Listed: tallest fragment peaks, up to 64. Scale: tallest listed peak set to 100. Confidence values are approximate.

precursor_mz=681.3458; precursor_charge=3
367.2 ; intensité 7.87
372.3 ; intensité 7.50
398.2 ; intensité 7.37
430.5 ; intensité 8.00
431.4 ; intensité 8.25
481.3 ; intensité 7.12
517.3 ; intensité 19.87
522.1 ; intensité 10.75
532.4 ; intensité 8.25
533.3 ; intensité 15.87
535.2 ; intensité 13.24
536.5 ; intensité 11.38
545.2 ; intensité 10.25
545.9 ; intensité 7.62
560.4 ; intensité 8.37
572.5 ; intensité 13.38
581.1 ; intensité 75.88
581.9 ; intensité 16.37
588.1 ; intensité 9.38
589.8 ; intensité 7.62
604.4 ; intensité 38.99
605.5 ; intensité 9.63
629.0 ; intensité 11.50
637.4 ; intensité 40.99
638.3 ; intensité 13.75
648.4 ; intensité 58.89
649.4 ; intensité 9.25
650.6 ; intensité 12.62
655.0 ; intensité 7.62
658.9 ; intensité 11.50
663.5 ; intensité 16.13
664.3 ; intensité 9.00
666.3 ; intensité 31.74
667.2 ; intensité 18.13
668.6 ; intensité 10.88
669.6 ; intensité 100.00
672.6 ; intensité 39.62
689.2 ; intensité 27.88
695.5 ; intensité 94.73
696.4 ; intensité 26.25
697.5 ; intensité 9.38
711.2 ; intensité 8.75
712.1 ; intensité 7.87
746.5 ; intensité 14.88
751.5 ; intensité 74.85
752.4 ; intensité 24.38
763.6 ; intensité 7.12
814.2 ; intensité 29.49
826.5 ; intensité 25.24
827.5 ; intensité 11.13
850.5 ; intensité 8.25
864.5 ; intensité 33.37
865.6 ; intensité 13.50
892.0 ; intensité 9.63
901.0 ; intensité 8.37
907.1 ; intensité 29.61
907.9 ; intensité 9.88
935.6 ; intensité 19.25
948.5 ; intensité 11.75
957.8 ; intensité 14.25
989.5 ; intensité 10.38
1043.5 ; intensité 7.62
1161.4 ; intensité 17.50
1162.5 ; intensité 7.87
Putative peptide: QTGELHPDTQALFATVADK [99%]
Modified residues: none | Calculated monoisotopic mass: 2041.0116 Da | Error: +1.9 ppm | Bond coverage: 12 of 18 | Order not fixed by the main ion series: G3-E4, L5-H6, D8-T9, T15-D18
Assignments: y5 533.3 | y6 604.4 | y7 751.5 | y8 864.5 | y9 935.6 | y10(2+) 532.4 | y13(2+) 689.2 | y15(2+) 814.2 | y17(2+) 907.1 | y18(2+) 957.8 | b6 666.3 | b7 763.6 | b11(2+) 589.8 | b18(2+) 948.5 | b4-18 398.2 | b6-18 648.4 | b9-18(2+) 481.3 | b12-18(2+) 637.4 | b14-18(2+) or b7-17 746.5 | y6 isotope 605.5 | b6-18 isotope 649.4 | b6 isotope 667.2 | y7 isotope 752.4 | y8 isotope 865.6

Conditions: Organisms in this study: Bathymodiolus thermophilus and Bathymodiolus azoricus. The sample: material: gill tissue. Proteins were cut into peptides with trypsin. Fragment m/z values are accurate only to about 0.5.